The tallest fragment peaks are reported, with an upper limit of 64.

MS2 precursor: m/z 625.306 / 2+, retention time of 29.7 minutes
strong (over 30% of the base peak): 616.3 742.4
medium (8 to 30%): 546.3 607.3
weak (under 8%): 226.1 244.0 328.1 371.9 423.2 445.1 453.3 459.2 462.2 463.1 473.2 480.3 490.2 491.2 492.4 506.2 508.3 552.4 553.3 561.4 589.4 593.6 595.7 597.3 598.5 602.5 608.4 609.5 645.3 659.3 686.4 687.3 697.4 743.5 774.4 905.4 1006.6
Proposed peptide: QDTYPVSSPQK
Chance of being right: 99%
Modifications: none
Intensity explained: 71%
Bond coverage: 5 of 10
Protein match: Surfactin synthase subunit 1 (srfAA, P27206)
Protein positions: 2098-2108
Species: Bacillus subtilis
Order not fixed by the main ion series: Q1-D2, P5-V6, S8-K11
Interpreted peaks: {"459.2": "y4", "546.3": "y5", "742.4": "y7", "905.4": "y8", "1006.6": "y9", "508.3": "b4", "490.2": "b4-H2O", "687.3": "b6-NH3", "616.3": "precursor-H2O²⁺", "743.5": "y7 M+1"}

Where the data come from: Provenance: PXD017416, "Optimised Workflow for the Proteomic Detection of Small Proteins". The sample is from Bacillus subtilis subsp. subtilis str. 168. The sample: strain: 168 trp+; material: cells; extract: trypsin digest; method: LTQ Orbitrap Elite, CID. Enzymatic digestion was performed using trypsin. Fragmentation method: CID. Fragment tolerance: 0.5 m/z.